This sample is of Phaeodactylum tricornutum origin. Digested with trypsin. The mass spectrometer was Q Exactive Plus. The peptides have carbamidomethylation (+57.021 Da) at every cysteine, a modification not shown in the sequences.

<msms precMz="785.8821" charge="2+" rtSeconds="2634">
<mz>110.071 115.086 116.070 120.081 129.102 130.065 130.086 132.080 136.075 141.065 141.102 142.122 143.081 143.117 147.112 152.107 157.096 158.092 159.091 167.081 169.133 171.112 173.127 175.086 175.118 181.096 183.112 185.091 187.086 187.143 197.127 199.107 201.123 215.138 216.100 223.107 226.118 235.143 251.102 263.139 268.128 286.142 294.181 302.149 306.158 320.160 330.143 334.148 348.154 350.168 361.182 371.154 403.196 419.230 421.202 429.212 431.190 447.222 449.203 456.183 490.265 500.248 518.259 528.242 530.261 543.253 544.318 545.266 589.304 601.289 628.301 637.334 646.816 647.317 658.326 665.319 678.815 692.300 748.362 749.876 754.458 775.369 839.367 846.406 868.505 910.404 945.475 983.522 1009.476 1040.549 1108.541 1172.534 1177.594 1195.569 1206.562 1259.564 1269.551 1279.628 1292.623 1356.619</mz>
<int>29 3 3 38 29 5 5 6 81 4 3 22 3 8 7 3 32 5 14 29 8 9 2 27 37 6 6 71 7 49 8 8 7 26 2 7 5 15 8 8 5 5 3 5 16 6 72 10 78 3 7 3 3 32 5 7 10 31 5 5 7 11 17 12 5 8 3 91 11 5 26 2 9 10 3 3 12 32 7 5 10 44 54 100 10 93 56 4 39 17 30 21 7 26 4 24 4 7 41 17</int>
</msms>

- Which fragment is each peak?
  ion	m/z
Imm-F	120.081
Imm-Y	136.075
y1-NH3	158.092
y1	175.118
a2	187.143
b2-H2O	197.127
b2	215.138
b3-H2O	294.181
int(PSY-H2O)	330.143
int(PSY)	348.154
int(SYV)	350.168
y3	361.182
int(PSGE)	371.154
y4-NH3	431.190
int(PSYV)	447.222
int(TPSY)	449.203
int(PSYVA)	518.259
y5-NH3	528.242
y5	545.266
y6-CH4SO	628.301
y12-CH4SO++	646.816
y12-CH4SO++ iso1	647.317
y12++	678.815
y6	692.300
y7-CH4SO	775.369
y7	839.367
y8-CH4SO	846.406
y8	910.404
y9-CH4SO	945.475
y9	1009.476
y10-CH4SO	1108.541
y10	1172.534
y11-CH4SO	1195.569
y11	1259.564
y12-CH4SO	1292.623
y12	1356.619

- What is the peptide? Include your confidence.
  ITPSYVAFM(ox)PSGER (confidence 0.99)

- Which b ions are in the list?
  b2.

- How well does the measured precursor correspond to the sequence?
  Theoretical m/z = 785.8821, thus error = -0.1 ppm.

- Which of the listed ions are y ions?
  y1, y3, y5, y6, y7, y8, y9, y10, y11 and y12.

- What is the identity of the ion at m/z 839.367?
  m/z 839.367 represents y7, namely the last 7 residues (FMPSGER), charge 1+.